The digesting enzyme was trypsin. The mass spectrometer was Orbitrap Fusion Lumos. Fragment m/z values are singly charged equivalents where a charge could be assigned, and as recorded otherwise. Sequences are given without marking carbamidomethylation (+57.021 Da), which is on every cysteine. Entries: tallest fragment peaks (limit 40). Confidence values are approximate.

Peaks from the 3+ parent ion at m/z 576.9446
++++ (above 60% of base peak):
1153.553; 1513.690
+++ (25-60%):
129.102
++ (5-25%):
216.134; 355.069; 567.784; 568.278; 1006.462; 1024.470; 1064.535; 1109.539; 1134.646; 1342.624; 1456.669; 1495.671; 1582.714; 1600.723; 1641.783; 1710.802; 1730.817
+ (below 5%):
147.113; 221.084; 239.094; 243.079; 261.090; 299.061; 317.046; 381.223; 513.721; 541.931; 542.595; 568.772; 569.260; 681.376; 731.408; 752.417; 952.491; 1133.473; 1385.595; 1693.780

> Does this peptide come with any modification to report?
No modifications to list.

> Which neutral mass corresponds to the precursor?
The neutral mass is 1727.812 Da, from (m/z − 1.00728) × 3.

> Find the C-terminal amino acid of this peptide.
Lysine, K.

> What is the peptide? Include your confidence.
* SKGNYDEGFGHRPHK [confident, 99%]

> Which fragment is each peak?
- 1513.690: y(13)
- 129.102: y(1)-18
- 1495.671: y(13)-18
- 1582.714: b(14)
- 1064.535: y(9)
- 216.134: b(2)
- 1641.783: y(14)
- 1456.669: y(12)
- 1342.624: y(11)
- 147.113: y(1)
- 731.408: y(6)
- 381.223: y(3)